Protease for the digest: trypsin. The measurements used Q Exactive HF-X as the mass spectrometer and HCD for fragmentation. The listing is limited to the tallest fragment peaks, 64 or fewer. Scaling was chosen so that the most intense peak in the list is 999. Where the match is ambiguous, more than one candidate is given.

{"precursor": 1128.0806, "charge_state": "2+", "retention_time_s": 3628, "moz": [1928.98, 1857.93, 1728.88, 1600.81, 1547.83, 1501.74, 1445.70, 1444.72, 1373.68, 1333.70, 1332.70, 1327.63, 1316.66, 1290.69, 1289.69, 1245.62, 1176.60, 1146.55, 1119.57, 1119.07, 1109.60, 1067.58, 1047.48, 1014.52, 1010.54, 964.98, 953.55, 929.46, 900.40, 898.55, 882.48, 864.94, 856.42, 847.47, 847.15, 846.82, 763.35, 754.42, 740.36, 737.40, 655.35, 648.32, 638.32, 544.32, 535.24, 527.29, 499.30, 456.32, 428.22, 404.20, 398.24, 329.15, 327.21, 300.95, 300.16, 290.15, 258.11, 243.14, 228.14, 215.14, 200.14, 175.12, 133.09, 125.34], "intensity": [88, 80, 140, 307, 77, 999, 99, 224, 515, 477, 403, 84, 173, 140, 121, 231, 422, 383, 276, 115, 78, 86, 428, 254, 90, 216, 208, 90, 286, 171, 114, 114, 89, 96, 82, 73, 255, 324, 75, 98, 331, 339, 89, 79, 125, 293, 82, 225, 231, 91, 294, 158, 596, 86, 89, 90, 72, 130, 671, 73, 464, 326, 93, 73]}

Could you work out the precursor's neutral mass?
2254.147 Da. Working: subtract the proton mass 1.00728 from the m/z, then multiply by 2.

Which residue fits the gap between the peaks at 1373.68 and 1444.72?
That is a gap of 71.04, so it matches alanine (A) (residue mass 71.04).

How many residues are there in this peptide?
Its length is 21 residues.

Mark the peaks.
y1 (175.12) | y2 (290.15) | y3 (404.20) | y4 (535.24) | y5 (648.32) | y6 (763.35) | y7 (900.40) | y8 (1047.48) | y9 (1146.55) | y10 (1245.62) | y11 (1316.66) | y12 (1373.68) | y13 (1444.72) | y14 (1501.74) | y15 (1600.81) | y16 (1728.88) | y16²⁺ (864.94) | y17 (1857.93) | y17²⁺ (929.46) | y18²⁺ (964.98) | y19²⁺ (1014.52) | b2 (228.14) | b3 (327.21) | b4 (398.24) | b5 (527.29) | b6 (655.35) | b7 (754.42) | b9 (882.48) | b11 (1010.54) | b12 (1109.60) | y16-NH3²⁺ (856.42) | b6-NH3 (638.32) | b7-NH3 (737.40) | a2 (200.14) | a5 (499.30) | prec-H2O²⁺ (1119.07) | prec-NH3²⁺ (1119.57) | internal EQ (258.11) | internal VAE (300.16) | internal AEQ (329.15) | internal VAEQ (428.22)

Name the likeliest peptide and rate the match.
NIVAEQVGAGAVVFHDLMNDR
Confidence: 99%

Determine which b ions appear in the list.
b2, b3, b4, b5, b6, b7, b9, b11 and b12.

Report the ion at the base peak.
That peak, m/z 1501.74, is y14: the last 14 residues (GAGAVVFHDLMNDR), charge 1+.

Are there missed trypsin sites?
Missed sites: 0.

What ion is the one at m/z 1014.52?
At m/z 1014.52 the ion is y19²⁺, which denotes the last 19 residues (VAEQVGAGAVVFHDLMNDR), charge 2+.